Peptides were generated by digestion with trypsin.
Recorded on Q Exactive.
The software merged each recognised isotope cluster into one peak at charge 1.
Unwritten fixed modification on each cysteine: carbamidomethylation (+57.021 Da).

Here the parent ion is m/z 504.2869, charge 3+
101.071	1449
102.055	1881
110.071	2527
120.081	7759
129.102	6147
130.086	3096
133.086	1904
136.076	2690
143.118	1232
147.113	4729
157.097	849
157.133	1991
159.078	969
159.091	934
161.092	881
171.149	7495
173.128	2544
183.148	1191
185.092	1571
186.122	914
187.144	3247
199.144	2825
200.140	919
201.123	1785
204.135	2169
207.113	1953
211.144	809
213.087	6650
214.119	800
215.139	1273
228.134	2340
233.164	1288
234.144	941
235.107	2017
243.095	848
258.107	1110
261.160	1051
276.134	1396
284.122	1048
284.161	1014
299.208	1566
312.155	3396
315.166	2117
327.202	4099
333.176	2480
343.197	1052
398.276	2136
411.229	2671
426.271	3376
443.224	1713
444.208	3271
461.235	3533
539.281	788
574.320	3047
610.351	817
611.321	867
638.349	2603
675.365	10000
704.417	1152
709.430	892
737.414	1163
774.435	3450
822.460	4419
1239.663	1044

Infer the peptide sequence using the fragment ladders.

The precursor at m/z 504.2869, charge 3+, has a neutral mass of 1509.839 Da.

y ladder, read from the C-terminal end, beginning with water plus a proton (19.018):
y1 147.113: +128.095 = K
y2 204.135: +57.022 = G
y3 333.176: +129.041 = E
y4 461.235: +128.059 = Q
y5 574.320: +113.085 = L/I
y6 675.365: +101.045 = T
y7 774.435: +99.070 = V
Last y ion to whole peptide (MH+): 736.41 = a stretch that the mass alone does not identify

b series, N-terminal residue first, counted from a proton (1.007):
b2 199.144: +198.137 = possibly V + V
b? 426.271: +227.127 = a mass that would fit A + R, or L/I + N, or Q + V
b? 638.349: +212.078 = a mass that would fit D + P
b? 737.414: +99.065 = V

Combined: (198.137 Da)(227.127 Da)(212.078 Da)VVTLQEGK. These steps give only the mass of each gap. L stands for leucine or isoleucine, which have the same mass.

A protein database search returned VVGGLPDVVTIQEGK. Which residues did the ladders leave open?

The gap of 198.137 is VV, calculated 198.137.
The gap of 227.127 is GGL, calculated 227.127.
The gap of 212.078 is PD, calculated 212.080.
Total: 1509.840 Da calculated, 1509.839 Da from the precursor.

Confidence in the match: firm
Peak assignments: y1 (147.113); y2 (204.135); y3 (333.176); y4 (461.235); y5 (574.320); y6 (675.365); y7 (774.435); b2 (199.144); b5 (426.271); b7 (638.349); b8 (737.414); y1-H2O (129.102); y1-NH3 (130.086); y2-H2O (186.122); y3-H2O (315.166); y4-H2O (443.224); y4-NH3 (444.208); a2 (171.149); a5 (398.276); a7 (610.351); int. VGG (214.119); int. GGL (228.134); int. PDV (312.155); int. VGGL (327.202); int. TIQ (343.197); immonium Q (101.071); immonium E (102.055)